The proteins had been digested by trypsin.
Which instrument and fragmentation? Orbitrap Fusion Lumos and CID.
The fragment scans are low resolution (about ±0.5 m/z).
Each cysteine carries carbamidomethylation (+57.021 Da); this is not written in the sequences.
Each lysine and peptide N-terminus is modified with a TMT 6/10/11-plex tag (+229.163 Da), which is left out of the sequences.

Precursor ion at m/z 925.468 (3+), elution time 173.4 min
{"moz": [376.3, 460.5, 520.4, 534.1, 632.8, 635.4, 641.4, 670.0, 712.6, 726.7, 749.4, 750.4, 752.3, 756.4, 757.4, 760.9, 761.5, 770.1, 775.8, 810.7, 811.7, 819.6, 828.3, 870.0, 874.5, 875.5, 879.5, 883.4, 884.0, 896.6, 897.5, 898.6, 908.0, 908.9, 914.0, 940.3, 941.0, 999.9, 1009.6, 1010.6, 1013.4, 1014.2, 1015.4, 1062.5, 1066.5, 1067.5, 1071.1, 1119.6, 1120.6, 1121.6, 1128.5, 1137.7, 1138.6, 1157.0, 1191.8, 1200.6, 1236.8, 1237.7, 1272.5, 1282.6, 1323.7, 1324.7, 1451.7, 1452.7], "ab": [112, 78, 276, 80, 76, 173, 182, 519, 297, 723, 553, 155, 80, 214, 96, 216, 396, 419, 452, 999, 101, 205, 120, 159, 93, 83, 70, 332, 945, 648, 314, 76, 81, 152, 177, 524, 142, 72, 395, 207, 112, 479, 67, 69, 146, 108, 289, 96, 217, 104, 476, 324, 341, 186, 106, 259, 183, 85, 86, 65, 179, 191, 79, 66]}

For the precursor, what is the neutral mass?
It is 2773.382 Da, since (m/z − 1.00728) × 3 gives that value.

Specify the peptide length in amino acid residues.
20 residues long.

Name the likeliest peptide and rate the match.
* EMEHYFSQGLSVQLFNDGSK, probability 0.99

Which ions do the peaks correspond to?
376.3 y1, 460.5 b5^2, 520.4 y3, 534.1 b6^2, 635.4 y4, 641.4 b8^2, 670.0 b9^2, 726.7 b10^2, 749.4 y5, 750.4 y5 iso1, 756.4 b4, 757.4 b4 iso1, 760.9 b11-H2O^2, 770.1 b11^2, 819.6 b12^2, 874.5 b13-H2O^2, 879.5 y6-NH3, 883.4 b13^2, 896.6 y6, 897.5 y6 iso1, 940.3 b14^2, 1009.6 y7, 1010.6 y7 iso1, 1013.4 b15^2, 1066.5 b6, 1067.5 b6 iso1, 1120.6 y8-NH3, 1121.6 y8-NH3 iso1, 1137.7 y8, 1157.0 b18^2, 1236.8 y9, 1237.7 y9 iso1, 1323.7 y10, 1451.7 b10, 1452.7 b10 iso1

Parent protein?
Phosphoacetylglucosamine mutase (PGM3, O95394), residues 223 to 242.

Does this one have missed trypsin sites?
No.

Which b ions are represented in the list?
b4, b5, b6, b8, b9, b10, b11, b12, b13, b14, b15 and b18.

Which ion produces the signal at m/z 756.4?
The ion b4 gives the peak at m/z 756.4; it corresponds to the first 4 residues (EMEH), charge 1+.